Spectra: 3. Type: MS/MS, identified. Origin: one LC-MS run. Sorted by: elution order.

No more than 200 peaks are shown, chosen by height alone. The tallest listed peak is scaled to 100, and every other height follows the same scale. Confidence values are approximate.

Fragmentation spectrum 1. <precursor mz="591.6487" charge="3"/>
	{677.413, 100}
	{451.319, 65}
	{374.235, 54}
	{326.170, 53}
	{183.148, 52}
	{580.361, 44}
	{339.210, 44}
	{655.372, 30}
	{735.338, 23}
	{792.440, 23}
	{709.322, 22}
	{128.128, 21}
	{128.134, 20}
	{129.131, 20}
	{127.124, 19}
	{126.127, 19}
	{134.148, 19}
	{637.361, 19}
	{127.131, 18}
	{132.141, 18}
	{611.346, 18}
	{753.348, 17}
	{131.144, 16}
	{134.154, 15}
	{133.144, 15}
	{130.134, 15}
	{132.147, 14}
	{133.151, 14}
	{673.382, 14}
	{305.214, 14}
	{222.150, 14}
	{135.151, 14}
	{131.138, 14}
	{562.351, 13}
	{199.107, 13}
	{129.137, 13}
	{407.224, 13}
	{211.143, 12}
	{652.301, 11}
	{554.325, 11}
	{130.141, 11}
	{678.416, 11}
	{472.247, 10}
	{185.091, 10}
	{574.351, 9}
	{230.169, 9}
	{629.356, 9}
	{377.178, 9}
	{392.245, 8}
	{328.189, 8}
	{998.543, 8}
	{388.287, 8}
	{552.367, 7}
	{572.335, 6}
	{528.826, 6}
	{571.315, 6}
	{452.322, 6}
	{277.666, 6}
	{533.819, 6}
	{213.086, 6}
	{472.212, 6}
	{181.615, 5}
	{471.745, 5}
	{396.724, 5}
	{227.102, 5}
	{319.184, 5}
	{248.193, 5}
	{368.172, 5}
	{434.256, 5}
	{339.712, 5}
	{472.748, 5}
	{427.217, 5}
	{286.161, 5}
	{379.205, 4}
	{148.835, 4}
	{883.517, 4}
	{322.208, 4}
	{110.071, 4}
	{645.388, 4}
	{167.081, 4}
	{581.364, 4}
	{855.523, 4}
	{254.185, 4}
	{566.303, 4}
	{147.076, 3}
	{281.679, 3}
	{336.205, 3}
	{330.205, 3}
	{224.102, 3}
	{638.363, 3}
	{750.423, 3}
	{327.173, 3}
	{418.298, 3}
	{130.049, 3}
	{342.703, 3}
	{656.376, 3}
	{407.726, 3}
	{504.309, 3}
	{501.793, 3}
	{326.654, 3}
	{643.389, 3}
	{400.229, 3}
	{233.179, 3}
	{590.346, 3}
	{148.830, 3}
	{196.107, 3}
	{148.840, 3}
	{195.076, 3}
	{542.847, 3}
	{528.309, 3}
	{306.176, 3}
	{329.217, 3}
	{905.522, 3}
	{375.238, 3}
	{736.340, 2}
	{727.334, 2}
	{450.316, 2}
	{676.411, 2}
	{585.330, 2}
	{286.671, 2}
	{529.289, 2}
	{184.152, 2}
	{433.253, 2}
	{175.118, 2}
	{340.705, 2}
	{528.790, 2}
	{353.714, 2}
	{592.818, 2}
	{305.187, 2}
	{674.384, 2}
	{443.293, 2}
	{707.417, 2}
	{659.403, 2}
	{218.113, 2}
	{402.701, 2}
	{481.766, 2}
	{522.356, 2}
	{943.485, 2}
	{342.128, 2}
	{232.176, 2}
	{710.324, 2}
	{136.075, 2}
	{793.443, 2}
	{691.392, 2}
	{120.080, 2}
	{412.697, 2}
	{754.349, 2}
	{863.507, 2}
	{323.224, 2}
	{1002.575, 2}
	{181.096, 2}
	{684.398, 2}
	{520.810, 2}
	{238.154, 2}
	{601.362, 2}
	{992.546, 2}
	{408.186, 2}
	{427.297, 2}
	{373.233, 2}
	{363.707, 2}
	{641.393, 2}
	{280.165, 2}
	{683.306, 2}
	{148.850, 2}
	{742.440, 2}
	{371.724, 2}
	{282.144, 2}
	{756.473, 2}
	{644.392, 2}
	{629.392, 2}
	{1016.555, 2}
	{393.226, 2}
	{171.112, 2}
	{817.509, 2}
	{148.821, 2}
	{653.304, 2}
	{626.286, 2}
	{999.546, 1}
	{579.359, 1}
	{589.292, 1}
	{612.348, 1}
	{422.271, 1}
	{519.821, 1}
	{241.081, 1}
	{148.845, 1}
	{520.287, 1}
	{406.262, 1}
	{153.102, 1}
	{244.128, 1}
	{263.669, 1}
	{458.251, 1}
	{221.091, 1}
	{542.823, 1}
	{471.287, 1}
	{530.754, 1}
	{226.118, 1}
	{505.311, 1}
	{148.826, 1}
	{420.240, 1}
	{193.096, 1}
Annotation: y3 at 677.413, y1 at 451.319, PID internal at 326.170, y2 at 580.361, y3^2 at 339.210, y4 at 792.440, tag reporter at 128.128, tag reporter at 128.134, tag reporter at 129.131, tag reporter at 127.124, tag reporter at 126.127, tag reporter at 134.148, tag reporter at 127.131, tag reporter at 132.141, b4-18 at 753.348, tag reporter at 131.144, tag reporter at 134.154, tag reporter at 133.144, tag reporter at 130.134, tag reporter at 132.147, tag reporter at 133.151, b4-98 at 673.382, intact tag at 305.214, tag reporter at 135.151, tag reporter at 131.138, y2-18 at 562.351, tag reporter at 129.137, b3-18 at 652.301, tag reporter at 130.141, y3 13C at 678.416, b7-98 at 998.543, b3-98 at 572.335, y1 13C at 452.322, b1 at 472.212, y4^2 at 396.724, y3^2 13C at 339.712, TPID internal at 427.217, b6-98 at 883.517, y2 13C at 581.364, y2-18^2 at 281.679, y3-18^2 at 330.205, PID internal 13C at 327.173, y6^2 at 501.793, y5 at 905.522, b4-98 13C at 674.384, y3-18 at 659.403, DPE internal at 342.128, y4 13C at 793.443, b4-18 13C at 754.349, y6 at 1002.575, b3-18 13C at 653.304, b7-98 13C at 999.546, b2-98 at 471.287
Call: [TMTpro]-S[Phospho]PTTPIDPEK[TMTpro] [confident]
Matched intensity: 53%
Backbone bonds with an ion: 7 of 9
Taxon: Homo sapiens
Stretches of unproven order: P2-T4

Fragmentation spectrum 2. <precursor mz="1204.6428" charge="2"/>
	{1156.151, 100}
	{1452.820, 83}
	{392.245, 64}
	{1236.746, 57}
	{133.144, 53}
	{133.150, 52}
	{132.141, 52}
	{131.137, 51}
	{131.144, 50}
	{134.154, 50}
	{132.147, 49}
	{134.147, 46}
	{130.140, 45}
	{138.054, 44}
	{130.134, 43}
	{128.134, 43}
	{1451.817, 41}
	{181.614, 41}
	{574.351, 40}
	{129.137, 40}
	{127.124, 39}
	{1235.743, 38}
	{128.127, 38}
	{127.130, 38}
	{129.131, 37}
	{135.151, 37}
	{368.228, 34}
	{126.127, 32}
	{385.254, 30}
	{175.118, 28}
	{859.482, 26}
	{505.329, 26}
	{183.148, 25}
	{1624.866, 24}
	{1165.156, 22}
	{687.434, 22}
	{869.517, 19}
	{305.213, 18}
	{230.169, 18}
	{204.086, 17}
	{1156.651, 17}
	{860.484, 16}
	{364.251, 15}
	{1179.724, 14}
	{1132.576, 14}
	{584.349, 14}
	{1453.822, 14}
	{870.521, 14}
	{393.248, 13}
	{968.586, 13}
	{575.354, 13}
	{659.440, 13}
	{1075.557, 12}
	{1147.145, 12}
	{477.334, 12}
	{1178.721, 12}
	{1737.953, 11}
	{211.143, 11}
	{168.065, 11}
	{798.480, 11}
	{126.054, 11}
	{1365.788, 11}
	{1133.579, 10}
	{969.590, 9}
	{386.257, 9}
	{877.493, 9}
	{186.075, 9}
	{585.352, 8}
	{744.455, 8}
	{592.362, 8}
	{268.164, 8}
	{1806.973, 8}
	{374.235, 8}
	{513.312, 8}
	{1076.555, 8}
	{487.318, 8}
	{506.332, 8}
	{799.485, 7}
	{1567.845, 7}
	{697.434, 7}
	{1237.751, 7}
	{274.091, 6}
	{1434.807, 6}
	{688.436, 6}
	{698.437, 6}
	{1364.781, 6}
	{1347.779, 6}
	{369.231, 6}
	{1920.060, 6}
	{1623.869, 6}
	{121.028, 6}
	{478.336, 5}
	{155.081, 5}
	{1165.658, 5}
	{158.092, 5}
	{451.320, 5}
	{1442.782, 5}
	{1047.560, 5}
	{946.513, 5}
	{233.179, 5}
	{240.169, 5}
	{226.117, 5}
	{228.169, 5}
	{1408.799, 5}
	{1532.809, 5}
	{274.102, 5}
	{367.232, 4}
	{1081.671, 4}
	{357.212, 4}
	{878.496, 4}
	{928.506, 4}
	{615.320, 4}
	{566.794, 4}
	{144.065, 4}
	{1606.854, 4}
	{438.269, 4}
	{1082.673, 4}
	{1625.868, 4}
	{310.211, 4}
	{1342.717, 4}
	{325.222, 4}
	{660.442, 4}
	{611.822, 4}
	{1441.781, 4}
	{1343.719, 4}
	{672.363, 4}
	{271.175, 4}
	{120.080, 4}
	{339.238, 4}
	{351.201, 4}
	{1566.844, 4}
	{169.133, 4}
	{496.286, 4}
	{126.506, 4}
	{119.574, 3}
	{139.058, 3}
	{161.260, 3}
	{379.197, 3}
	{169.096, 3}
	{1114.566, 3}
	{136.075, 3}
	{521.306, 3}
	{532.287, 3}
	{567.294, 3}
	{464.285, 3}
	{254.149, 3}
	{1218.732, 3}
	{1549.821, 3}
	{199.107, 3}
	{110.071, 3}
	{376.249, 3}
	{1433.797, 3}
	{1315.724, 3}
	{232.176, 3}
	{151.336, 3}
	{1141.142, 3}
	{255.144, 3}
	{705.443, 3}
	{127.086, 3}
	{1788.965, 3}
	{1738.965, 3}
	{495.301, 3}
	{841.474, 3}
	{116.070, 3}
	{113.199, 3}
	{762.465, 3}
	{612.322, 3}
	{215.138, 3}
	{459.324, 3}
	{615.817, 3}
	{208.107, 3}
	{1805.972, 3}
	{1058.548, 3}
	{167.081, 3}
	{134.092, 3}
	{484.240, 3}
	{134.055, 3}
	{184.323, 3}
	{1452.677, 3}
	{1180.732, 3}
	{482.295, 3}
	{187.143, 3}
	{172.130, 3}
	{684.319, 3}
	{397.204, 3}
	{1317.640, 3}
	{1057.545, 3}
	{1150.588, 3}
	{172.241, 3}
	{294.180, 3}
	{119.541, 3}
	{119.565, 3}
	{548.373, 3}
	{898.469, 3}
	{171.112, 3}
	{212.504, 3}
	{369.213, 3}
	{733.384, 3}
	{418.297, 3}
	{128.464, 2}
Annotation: b1 at 392.245, y12 13C at 1236.746, tag reporter at 133.144, tag reporter at 133.150, tag reporter at 132.141, tag reporter at 131.137, tag reporter at 131.144, tag reporter at 134.154, tag reporter at 132.147, tag reporter at 134.147, tag reporter at 130.140, tag reporter at 130.134, tag reporter at 128.134, y14 at 1451.817, b3-98 at 574.351, tag reporter at 129.137, tag reporter at 127.124, y12 at 1235.743, tag reporter at 128.127, tag reporter at 127.130, tag reporter at 129.131, tag reporter at 135.151, y3-17 at 368.228, tag reporter at 126.127, y3 at 385.254, y1 at 175.118, b6-98 at 859.482, b2 at 505.329, PI-28 internal at 183.148, b4-98 at 687.434, y8 at 869.517, intact tag at 305.213, b6-98 13C at 860.484, a1 at 364.251, y11 13C at 1179.724, b9-98 at 1132.576, y5 at 584.349, y8 13C at 870.521, b1 13C at 393.248, y9 at 968.586, b3-98 13C at 575.354, b8-98 at 1075.557, a2 at 477.334, y11 at 1178.721, PI internal at 211.143, y7 at 798.480, b9-98 13C at 1133.579, y9 13C at 969.590, y3 13C at 386.257, y5 13C at 585.352, b5-98 at 744.455, GPI internal at 268.164, y4 at 513.312, b8-98 13C at 1076.555, b2-18 at 487.318, b2 13C at 506.332, y7 13C at 799.485, y6 at 697.434, y12 13C2 at 1237.751, b4-98 13C at 688.436, y6 13C at 698.437, y13 at 1364.781, y3-17 13C at 369.231, y16 at 1623.869, a2 13C at 478.336, GP internal at 155.081, y1-17 at 158.092, b12-98 13C at 1442.782, b7-98 at 946.513, QP internal at 226.117, SEG internal at 274.102, GPIV internal at 367.232, y10 at 1081.671, ATLA internal at 357.212, y10 13C at 1082.673, PIV internal at 310.211, b11-98 at 1342.717, b12-98 at 1441.781, b11-98 13C at 1343.719, y2-17 at 271.175, y15 at 1566.844, y4-17 at 496.286, y15-17 at 1549.821, y14-18 at 1433.797, GP-28 internal at 127.086, y4-18 at 495.301, TL internal at 215.138, y18-98 at 1805.972, y11 13C2 at 1180.732, PIVAT internal at 482.295, TL-28 internal at 187.143, EGPI internal at 397.204, LG internal at 171.112
Call: [TMTpro]-SIS[Phospho]LGDSEGPIVATLAQPLR [confident]
Matched intensity: 68%
Backbone bonds with an ion: 17 of 19
Taxon: Homo sapiens
Stretches of unproven order: S3-L4, P18-L19

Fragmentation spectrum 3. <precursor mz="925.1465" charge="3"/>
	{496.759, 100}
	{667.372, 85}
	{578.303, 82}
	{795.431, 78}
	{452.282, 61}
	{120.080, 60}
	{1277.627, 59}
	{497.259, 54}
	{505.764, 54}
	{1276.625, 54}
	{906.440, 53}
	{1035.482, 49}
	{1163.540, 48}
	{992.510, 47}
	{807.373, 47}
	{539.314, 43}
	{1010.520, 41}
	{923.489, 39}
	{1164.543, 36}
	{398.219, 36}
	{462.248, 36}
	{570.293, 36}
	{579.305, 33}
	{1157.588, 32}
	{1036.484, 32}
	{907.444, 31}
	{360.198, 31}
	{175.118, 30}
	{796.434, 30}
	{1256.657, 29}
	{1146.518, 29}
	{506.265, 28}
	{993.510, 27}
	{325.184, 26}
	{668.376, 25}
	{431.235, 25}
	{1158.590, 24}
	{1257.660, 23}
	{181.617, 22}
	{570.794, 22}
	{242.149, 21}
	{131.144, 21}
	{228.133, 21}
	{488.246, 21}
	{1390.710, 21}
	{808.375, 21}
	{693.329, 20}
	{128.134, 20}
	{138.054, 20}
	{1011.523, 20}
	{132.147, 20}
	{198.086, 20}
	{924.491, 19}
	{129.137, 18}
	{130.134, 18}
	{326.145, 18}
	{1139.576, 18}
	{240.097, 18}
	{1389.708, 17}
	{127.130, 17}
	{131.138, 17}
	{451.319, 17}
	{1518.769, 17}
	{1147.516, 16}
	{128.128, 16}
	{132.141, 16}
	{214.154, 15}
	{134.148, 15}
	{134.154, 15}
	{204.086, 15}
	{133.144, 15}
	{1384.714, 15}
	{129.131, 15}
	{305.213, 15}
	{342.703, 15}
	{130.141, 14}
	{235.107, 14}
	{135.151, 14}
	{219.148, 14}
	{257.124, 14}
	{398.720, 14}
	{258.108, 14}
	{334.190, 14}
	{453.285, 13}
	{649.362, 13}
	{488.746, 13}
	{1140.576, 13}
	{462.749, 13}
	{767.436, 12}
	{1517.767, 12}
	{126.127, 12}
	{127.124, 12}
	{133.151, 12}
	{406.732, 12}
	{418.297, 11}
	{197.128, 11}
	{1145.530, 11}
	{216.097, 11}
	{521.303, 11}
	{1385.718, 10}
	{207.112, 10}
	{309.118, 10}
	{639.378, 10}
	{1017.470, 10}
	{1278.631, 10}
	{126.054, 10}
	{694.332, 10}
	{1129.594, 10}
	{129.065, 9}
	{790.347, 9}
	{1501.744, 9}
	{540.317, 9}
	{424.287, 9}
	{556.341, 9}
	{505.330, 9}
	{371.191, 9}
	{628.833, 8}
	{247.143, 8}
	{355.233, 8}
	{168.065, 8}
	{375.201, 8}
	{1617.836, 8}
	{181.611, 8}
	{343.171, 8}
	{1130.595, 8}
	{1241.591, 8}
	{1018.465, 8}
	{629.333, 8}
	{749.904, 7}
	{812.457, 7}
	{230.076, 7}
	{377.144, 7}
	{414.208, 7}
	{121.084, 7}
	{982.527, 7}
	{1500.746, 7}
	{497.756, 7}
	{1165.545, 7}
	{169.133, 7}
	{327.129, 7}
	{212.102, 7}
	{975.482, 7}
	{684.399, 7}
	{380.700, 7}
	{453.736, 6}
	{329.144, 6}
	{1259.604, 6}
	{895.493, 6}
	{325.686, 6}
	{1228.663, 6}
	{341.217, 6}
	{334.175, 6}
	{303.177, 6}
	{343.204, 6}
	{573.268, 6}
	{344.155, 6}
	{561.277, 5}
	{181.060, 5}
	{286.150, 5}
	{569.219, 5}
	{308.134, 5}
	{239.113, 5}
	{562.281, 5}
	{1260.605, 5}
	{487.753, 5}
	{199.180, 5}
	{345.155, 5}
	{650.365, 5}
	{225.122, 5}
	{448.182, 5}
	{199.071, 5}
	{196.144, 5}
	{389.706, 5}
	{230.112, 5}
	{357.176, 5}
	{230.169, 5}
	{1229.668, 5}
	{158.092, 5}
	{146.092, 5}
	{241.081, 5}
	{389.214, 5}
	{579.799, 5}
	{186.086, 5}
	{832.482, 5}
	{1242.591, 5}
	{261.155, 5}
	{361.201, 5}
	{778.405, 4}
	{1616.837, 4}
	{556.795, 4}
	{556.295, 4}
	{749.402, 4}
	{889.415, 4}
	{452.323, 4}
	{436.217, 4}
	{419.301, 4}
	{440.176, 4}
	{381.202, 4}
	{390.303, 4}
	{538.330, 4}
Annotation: b3 at 667.372, y5 at 578.303, b4 at 795.431, b1 at 452.282, immonium F at 120.080, y11 13C at 1277.627, y11 at 1276.625, y8 at 906.440, y9 at 1035.482, y10 at 1163.540, b6-18 at 992.510, y7 at 807.373, b2 at 539.314, b6 at 1010.520, b5 at 923.489, y10 13C at 1164.543, y5 13C at 579.305, b7 at 1157.588, y9 13C at 1036.484, y8 13C at 907.444, y3 at 360.198, y1 at 175.118, b4 13C at 796.434, b8 at 1256.657, y10-17 at 1146.518, b6-18 13C at 993.510, b3 13C at 668.376, y4 at 431.235, b7 13C at 1158.590, b8 13C at 1257.660, QI internal at 242.149, tag reporter at 131.144, VQ internal at 228.133, y12 13C at 1390.710, y7 13C at 808.375, y6 at 693.329, tag reporter at 128.134, b6 13C at 1011.523, tag reporter at 132.147, SQ-18 internal at 198.086, b5 13C at 924.491, tag reporter at 129.137, tag reporter at 130.134, SQQ-18 internal at 326.145, b7-18 at 1139.576, QE-18 internal at 240.097, y12 at 1389.708, tag reporter at 127.130, tag reporter at 131.138, y13 13C at 1518.769, y10-17 13C at 1147.516, tag reporter at 128.128, tag reporter at 132.141, QI-28 internal at 214.154, tag reporter at 134.148, tag reporter at 134.154, tag reporter at 133.144, b9 at 1384.714, tag reporter at 129.131, intact tag at 305.213, tag reporter at 130.141, SF internal at 235.107, tag reporter at 135.151, FV-28 internal at 219.148, QQ internal at 257.124, QE internal at 258.108, b1 13C at 453.285, b3-18 at 649.362, b7-18 13C at 1140.576, a4 at 767.436, y13 at 1517.767, tag reporter at 126.127, tag reporter at 127.124, tag reporter at 133.151, y10-18 at 1145.530, SQ internal at 216.097, b2-18 at 521.303, b9 13C at 1385.718, SF-28 internal at 207.112, a3 at 639.378, y9-18 at 1017.470, y11 13C2 at 1278.631, y6 13C at 694.332, a7 at 1129.594, AG internal at 129.065, y7-17 at 790.347, y13-17 13C at 1501.744, b2 13C at 540.317, a1 at 424.287, LQE internal at 371.191, FV internal at 247.143, QIL internal at 355.233, FVQ internal at 375.201, y14 13C at 1617.836, y3-17 at 343.171, a7 13C at 1130.595, y9-18 13C at 1018.465, ND internal at 230.076, NDF internal at 377.144, y4-17 at 414.208, immonium F 13C at 121.084, a6 at 982.527, y13-17 at 1500.746, y10 13C2 at 1165.545, VND internal at 329.144, y11-17 at 1259.604, a5 at 895.493, a8 at 1228.663, VQI internal at 341.217, SFV internal at 334.175, y2 at 303.177, y10-18^2 at 573.268, SQQ internal at 344.155, y5-17 at 561.277, y2-17 at 286.150, y11-17 13C at 1260.605, b3-18 13C at 650.365, NDFA internal at 448.182, QE-28 internal at 230.112, QEV internal at 357.176, a8 13C at 1229.668, y1-17 at 158.092, GQ internal at 186.086, y3 13C at 361.201, b4-17 at 778.405, y14 at 1616.837, y8-17 at 889.415
Call: [TMTpro]-FSQQQSFVQILQEVNDFAGQR [confident]
Matched intensity: 73%
Backbone bonds with an ion: 20 of 20
Taxon: Homo sapiens
Stretches of unproven order: none

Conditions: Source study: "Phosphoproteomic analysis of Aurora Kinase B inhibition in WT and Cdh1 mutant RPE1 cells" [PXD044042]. This one is from Homo sapiens. Sample conditions: strain: RPE1; material: cells; tmt mix: wild type and Cdh1 mutant, barasertib and untreated. Proteolysis: trypsin. Measured on Orbitrap Eclipse (HCD).